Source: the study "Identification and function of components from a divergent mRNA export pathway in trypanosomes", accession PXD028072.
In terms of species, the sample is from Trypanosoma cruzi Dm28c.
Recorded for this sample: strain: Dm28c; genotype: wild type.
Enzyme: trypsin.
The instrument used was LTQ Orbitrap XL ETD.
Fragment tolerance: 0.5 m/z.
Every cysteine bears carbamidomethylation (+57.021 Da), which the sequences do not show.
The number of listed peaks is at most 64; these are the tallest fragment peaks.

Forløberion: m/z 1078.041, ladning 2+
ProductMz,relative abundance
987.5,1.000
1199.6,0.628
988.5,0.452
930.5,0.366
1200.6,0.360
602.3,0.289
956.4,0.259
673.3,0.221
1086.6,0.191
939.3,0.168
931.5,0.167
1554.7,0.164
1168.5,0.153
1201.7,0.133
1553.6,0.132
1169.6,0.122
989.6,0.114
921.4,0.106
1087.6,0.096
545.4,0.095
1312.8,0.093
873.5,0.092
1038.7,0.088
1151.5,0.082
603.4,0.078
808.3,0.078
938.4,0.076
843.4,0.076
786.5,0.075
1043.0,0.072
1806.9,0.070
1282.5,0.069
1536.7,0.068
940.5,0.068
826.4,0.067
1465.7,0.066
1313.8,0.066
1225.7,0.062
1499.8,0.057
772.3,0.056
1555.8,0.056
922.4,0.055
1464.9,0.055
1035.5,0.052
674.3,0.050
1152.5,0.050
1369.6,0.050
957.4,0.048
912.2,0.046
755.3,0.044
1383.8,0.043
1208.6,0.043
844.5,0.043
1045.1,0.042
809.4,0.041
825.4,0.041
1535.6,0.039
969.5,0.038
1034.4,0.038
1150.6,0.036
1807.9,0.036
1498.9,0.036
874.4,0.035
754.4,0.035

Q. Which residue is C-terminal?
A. K = lysine.

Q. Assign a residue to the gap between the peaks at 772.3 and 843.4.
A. The residue mass of alanine (A) is 71.0, which matches the gap of 71.1.

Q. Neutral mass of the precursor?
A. The neutral mass is 2154.067 Da, from (m/z − 1.00728) × 2.

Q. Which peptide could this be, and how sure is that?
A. TNYDYDAIIVGGSIAGPVMAK [99%]

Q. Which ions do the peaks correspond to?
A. 545.4 is y5 | 602.3 is y6 | 603.4 is y6 isotope | 673.3 is y7 | 674.3 is y7 isotope | 754.4 is b6-H2O | 755.3 is b6-NH3 | 772.3 is b6 | 786.5 is y8 | 843.4 is b7 | 844.5 is b7 isotope | 873.5 is y9 | 874.4 is y9 isotope | 930.5 is y10 | 931.5 is y10 isotope | 938.4 is b8-H2O | 939.3 is b8-NH3 | 940.5 is b8-NH3 isotope | 956.4 is b8 | 957.4 is b8 isotope | 969.5 is y11-H2O | 987.5 is y11 | 988.5 is y11 isotope | 1086.6 is y12 | 1087.6 is y12 isotope | 1150.6 is b10-H2O | 1151.5 is b10-NH3 | 1152.5 is b10-NH3 isotope | 1168.5 is b10 | 1169.6 is b10 isotope | 1199.6 is y13 | 1200.6 is y13 isotope | 1208.6 is b11-NH3 | 1282.5 is b12 | 1312.8 is y14 | 1313.8 is y14 isotope | 1369.6 is b13 | 1383.8 is y15 | 1465.7 is b14-NH3 | 1498.9 is y16 | 1536.7 is b15-NH3 | 1553.6 is b15 | 1806.9 is b18 | 1807.9 is b18 isotope